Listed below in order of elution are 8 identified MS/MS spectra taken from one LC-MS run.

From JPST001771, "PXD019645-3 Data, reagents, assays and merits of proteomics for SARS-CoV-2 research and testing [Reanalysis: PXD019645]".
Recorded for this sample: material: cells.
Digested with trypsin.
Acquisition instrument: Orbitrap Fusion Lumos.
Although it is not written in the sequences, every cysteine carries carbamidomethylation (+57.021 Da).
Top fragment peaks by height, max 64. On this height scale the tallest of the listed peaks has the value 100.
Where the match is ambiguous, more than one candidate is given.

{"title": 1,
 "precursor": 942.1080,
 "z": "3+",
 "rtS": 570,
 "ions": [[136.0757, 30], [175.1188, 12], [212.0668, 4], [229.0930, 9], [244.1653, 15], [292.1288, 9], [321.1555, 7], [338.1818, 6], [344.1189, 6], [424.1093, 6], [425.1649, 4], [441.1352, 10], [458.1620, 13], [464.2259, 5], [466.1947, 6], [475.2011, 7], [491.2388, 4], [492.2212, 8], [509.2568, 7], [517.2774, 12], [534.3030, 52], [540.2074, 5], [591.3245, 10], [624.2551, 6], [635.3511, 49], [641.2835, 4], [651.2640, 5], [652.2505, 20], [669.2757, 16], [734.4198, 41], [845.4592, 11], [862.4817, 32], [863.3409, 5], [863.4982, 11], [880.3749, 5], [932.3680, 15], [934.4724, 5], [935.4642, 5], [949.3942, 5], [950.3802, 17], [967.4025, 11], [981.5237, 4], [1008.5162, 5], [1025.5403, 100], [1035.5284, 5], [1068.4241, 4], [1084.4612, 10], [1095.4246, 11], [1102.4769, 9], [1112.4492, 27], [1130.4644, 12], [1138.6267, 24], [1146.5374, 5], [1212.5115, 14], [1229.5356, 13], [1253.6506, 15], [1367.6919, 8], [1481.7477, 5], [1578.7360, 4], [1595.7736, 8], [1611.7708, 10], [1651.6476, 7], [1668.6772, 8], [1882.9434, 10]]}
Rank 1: QATAHCPNSYVNNNDIYQVTPVYR
Confidence: high, 99%
Alternatives: none
Calculated mass: 2823.3035 Da | Precursor neutral mass: 2823.302 Da | Order taken from the database: Q1-C6, P7-N8, P21-V22
Peak assignments:
136.0757: immonium Y
175.1188: y1
229.0930: internal NN
292.1288: internal YQ
321.1555: y2-NH3
338.1818: y2
344.1189: internal NND
458.1620: internal NNND
475.2011: b9-H2O(2+)
491.2388: b5-H2O
492.2212: b5-NH3
517.2774: y4-NH3
534.3030: y4
635.3511: y5
641.2835: a6
651.2640: b6-H2O
652.2505: b6-NH3
669.2757: b6
734.4198: y6
845.4592: y7-NH3
862.4817: y7
863.3409: b8-NH3
880.3749: b8
949.3942: b9-H2O
950.3802: b9-NH3
967.4025: b9
1008.5162: y8-NH3
1025.5403: y8
1102.4769: a10
1112.4492: b10-H2O
1130.4644: b10
1138.6267: y9
1212.5115: b11-NH3
1229.5356: b11
1253.6506: y10
1367.6919: y11
1481.7477: y12
1595.7736: y13
1668.6772: b15-H2O

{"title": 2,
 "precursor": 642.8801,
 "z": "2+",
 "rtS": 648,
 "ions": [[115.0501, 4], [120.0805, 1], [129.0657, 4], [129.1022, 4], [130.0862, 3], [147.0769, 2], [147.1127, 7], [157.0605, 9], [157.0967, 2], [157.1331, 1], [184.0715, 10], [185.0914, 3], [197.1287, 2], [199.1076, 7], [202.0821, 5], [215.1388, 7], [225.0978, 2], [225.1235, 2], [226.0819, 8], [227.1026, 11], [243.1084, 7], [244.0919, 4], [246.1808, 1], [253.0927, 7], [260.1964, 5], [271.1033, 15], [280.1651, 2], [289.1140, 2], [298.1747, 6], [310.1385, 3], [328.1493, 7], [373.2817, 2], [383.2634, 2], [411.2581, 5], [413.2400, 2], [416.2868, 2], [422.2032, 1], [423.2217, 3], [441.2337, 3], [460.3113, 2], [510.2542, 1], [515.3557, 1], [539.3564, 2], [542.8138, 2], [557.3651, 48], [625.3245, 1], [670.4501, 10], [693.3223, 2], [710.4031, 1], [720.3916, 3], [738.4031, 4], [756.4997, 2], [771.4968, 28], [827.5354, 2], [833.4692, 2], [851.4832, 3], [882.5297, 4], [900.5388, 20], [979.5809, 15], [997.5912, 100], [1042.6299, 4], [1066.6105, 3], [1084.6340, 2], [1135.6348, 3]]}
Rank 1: ELGGTALQVAVVK
Confidence: fairly high, 90%
Alternatives: none
Calculated mass: 1283.7449 Da | Precursor neutral mass: 1283.746 Da | Order taken from the database: E1-L2, G3-T5, L7-Q8, A10-V11
Peak assignments:
129.1022: y1-H2O
130.0862: y1-NH3
147.1127: y1
215.1388: a2
225.1235: b2-H2O
246.1808: y2
416.2868: y4
515.3557: y5
756.4997: y7
827.5354: y8
1042.6299: y11

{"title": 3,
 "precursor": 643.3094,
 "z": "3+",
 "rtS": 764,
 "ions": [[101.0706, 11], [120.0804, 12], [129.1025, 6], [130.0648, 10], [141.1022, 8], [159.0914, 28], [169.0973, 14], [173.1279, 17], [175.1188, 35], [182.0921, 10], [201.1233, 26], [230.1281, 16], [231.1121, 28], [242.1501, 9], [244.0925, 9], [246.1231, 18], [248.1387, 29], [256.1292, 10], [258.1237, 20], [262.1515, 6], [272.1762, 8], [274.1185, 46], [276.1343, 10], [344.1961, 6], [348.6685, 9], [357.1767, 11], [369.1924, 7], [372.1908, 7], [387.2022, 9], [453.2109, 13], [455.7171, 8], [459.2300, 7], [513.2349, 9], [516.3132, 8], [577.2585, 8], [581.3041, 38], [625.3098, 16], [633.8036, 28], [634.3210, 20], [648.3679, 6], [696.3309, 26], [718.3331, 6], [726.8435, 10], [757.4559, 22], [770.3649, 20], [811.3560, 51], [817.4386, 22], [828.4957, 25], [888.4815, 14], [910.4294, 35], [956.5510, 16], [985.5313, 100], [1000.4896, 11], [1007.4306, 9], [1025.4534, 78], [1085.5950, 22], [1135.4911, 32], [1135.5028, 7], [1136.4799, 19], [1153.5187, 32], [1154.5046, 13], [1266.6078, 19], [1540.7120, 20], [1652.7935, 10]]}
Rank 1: QFISWLQDVDDKYDR
Confidence: high, 99%
Alternatives: none
Calculated mass: 1926.9112 Da | Precursor neutral mass: 1926.906 Da | Order taken from the database: Q1-F2, Y13-D14
Peak assignments:
101.0706: a1
120.0804: immonium F
159.0914: immonium W
173.1279: internal IS-CO
175.1188: y1
201.1233: internal IS
242.1501: internal LQ
244.0925: internal QD
246.1231: internal SW-CO
248.1387: a2
258.1237: b2-H2O
274.1185: internal SW
276.1343: b2
348.6685: y5(2+)
357.1767: internal LQD
369.1924: internal ISW-H2O
372.1908: b3-NH3
387.2022: internal ISW
453.2109: y3
455.7171: y7(2+)
459.2300: b4-NH3
513.2349: y8(2+)
577.2585: y9(2+)
581.3041: y4
633.8036: y10(2+)
696.3309: y5
718.3331: y11-NH3(2+)
726.8435: y11(2+)
770.3649: y12(2+)
811.3560: y6
910.4294: y7
1000.4896: b8-H2O
1007.4306: y8-H2O
1025.4534: y8
1135.5028: y9-H2O
1136.4799: y9-NH3
1153.5187: y9
1266.6078: y10
1652.7935: y13

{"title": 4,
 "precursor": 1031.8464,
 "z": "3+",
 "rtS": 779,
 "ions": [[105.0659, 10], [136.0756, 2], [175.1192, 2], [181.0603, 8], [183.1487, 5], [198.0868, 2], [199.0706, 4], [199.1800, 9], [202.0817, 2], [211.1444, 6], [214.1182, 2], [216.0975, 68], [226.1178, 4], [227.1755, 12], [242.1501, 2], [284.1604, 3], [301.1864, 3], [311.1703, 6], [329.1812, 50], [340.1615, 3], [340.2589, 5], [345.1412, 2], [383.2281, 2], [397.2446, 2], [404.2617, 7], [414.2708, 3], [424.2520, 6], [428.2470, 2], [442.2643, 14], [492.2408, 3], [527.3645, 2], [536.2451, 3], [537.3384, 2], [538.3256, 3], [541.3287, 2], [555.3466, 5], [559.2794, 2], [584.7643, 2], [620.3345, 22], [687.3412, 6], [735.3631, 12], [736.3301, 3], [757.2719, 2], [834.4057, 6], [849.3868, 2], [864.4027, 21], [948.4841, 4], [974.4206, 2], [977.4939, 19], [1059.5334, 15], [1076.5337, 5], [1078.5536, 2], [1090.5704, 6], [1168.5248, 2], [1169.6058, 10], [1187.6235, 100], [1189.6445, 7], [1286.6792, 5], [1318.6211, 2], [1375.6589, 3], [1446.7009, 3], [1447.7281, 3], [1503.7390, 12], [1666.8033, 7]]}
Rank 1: SQLLLVNSTQDNNYGCVPLLEDSETRK
Confidence: high, 99%
Alternatives: none
Calculated mass: 3092.5084 Da | Precursor neutral mass: 3092.517 Da | Order taken from the database: S1-Q2, V6-N13, G15-C16, S23-E24, T25-K27
Peak assignments:
136.0756: immonium Y
183.1487: internal PL-CO
198.0868: b2-H2O
199.0706: b2-NH3
199.1800: internal LL-CO
202.0817: internal NS
211.1444: internal PL
214.1182: internal VN
216.0975: b2
227.1755: internal LL
242.1501: internal QL
301.1864: a3
311.1703: b3-H2O
329.1812: b3
340.2589: internal LLL
345.1412: internal TQD
404.2617: y3
414.2708: a4
424.2520: b4-H2O
442.2643: b4
537.3384: b5-H2O
538.3256: b5-NH3
555.3466: b5
620.3345: y5
735.3631: y6
864.4027: y7
977.4939: y8
1090.5704: y9
1169.6058: y10-H2O
1187.6235: y10
1286.6792: y11
1503.7390: y13
1666.8033: y14

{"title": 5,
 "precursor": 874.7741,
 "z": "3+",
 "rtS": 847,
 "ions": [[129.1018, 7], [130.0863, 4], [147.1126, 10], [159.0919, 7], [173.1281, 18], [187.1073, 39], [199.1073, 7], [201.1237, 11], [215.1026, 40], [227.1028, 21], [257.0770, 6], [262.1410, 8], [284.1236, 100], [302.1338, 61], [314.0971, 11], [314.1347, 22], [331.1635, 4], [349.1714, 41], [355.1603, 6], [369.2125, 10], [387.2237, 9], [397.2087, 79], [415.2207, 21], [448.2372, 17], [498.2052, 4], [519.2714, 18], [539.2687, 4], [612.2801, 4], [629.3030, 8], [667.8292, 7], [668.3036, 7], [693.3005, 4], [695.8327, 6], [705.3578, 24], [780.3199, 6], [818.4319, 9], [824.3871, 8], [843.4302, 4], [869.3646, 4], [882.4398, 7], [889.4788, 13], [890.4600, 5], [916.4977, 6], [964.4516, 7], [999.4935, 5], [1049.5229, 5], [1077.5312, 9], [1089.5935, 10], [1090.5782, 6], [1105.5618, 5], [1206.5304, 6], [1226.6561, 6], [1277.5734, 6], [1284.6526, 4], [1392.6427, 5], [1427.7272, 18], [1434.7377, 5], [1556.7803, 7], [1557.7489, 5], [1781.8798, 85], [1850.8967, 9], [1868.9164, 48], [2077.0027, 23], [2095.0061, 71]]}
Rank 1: DVSIIPESPGAEGSGHSIALWAVSDK
Confidence: high, 99%
Alternatives: none
Calculated mass: 2621.2973 Da | Precursor neutral mass: 2621.300 Da | Order taken from the database: D1-V2, P9-A11, G13-G15, S17-I18
Peak assignments:
129.1018: y1-H2O
130.0863: y1-NH3
147.1126: y1
159.0919: immonium W
173.1281: internal SI-CO
187.1073: a2
199.1073: internal PE-CO
201.1237: internal SI
215.1026: b2
227.1028: internal PE
262.1410: y2
284.1236: b3-H2O
302.1338: b3
314.1347: internal PES
331.1635: y3-H2O
349.1714: y3
355.1603: internal PGAE
387.2237: a4
397.2087: b4-H2O
415.2207: b4
448.2372: y4
519.2714: y5
705.3578: y6
818.4319: y7
882.4398: y18-H2O(2+)
889.4788: y8
999.4935: y20(2+)
1089.5935: y10
1226.6561: y11
1427.7272: y14
1556.7803: y15
1781.8798: y18
1850.8967: y19-H2O
1868.9164: y19
2077.0027: y21-H2O
2095.0061: y21

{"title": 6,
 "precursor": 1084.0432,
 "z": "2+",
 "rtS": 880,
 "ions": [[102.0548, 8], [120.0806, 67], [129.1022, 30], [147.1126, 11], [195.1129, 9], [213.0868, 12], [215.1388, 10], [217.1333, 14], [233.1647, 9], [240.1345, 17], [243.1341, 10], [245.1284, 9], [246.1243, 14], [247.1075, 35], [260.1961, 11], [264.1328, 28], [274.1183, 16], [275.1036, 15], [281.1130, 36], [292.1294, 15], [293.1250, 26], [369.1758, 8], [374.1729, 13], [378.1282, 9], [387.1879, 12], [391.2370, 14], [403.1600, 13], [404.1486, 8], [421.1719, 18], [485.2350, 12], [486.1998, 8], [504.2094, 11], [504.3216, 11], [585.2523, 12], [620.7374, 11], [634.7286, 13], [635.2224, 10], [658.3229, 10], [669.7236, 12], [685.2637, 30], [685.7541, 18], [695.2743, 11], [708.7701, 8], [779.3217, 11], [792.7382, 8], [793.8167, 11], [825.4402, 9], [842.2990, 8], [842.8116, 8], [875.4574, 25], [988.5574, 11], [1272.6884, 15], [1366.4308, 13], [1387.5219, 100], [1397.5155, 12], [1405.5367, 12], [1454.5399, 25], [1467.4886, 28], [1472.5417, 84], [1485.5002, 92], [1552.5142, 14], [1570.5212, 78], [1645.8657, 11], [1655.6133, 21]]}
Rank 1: QYETPFEGNLINQEIMLK
Confidence: high, 99%
Alternatives: none
Calculated mass: 2166.0667 Da | Precursor neutral mass: 2166.072 Da | Order taken from the database: Q1-Y2, P5-E7, G8-L10, N12-E14
Peak assignments:
102.0548: immonium E
120.0806: immonium F
129.1022: y1-H2O
147.1126: y1
260.1961: y2
264.1328: a2
274.1183: b2-H2O
275.1036: b2-NH3
292.1294: b2
374.1729: internal PFE
391.2370: y3
403.1600: b3-H2O
404.1486: b3-NH3
421.1719: b3
485.2350: internal INQE
504.2094: b4-H2O
504.3216: y4
658.3229: internal PFEGNL
875.4574: y7
988.5574: y8
1272.6884: y11
1645.8657: y14

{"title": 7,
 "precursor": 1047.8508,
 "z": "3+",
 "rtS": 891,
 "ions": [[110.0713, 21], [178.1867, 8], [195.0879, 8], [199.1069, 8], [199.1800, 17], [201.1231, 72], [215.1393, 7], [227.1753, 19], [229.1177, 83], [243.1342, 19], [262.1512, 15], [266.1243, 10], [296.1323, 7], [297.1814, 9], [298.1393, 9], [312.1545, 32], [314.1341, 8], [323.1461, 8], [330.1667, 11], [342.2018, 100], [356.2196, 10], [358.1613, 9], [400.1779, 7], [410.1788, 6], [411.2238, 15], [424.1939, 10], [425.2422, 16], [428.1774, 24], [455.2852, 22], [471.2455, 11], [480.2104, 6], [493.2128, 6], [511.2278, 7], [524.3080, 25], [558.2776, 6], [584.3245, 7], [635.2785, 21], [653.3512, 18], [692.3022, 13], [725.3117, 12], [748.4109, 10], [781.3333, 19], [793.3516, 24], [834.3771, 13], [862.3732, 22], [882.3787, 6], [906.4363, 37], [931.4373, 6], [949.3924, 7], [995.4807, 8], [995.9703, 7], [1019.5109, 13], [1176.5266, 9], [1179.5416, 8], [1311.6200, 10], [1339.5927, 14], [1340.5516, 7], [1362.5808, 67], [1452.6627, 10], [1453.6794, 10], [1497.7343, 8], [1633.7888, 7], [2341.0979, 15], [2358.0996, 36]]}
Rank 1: DIILESIPTDNPEAHSNLYILTGHQSTY
Confidence: fairly high, 90%
Alternatives: none
Calculated mass: 3140.5302 Da | Precursor neutral mass: 3140.531 Da | Order taken from the database: D1-I2, S6-I7, P8-A14, H15-Y19, H24-Y28
Peak assignments:
110.0713: immonium H
195.0879: internal GH
199.1069: internal PT
199.1800: internal II-CO
201.1231: a2
215.1393: internal LT
227.1753: internal II
229.1177: b2
243.1342: internal LE
266.1243: internal HQ
296.1323: internal AHS
298.1393: internal PEA
312.1545: internal LES-H2O
314.1341: internal PTD
323.1461: internal GHQ
330.1667: internal LES
342.2018: b3
356.2196: internal ILE
410.1788: internal AHSN
424.1939: internal TGHQ
428.1774: internal PTDN
455.2852: b4
480.2104: y4-H2O
584.3245: b5
635.2785: y5
653.3512: b6-H2O
692.3022: y6
793.3516: y7
906.4363: y8
1019.5109: y9
1179.5416: y21(2+)
1633.7888: y14
2341.0979: y21-NH3
2358.0996: y21

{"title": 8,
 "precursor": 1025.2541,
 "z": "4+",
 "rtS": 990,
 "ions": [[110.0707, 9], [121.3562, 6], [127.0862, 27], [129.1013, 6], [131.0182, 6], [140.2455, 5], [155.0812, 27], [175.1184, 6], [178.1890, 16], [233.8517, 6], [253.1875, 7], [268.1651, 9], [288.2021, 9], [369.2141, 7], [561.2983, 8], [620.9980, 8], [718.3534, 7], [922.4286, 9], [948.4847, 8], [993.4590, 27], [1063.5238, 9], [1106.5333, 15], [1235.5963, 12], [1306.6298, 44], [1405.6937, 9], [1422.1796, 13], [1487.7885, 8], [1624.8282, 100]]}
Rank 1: GPLTEAELALFDPFSKEEGAAPSPTHVAELATMEVESAR
Confidence: fairly high, 90%
Alternatives: none
Calculated mass: 4096.9939 Da | Precursor neutral mass: 4096.987 Da | Order taken from the database: G1-P2, E5-H26, E29-L30, T32-E34, V35-A38
Peak assignments:
110.0707: immonium H
127.0862: a2
155.0812: b2
175.1184: y1
268.1651: b3
369.2141: b4
561.2983: y5
922.4286: y8
993.4590: y9
1235.5963: y11
1306.6298: y12
1405.6937: y13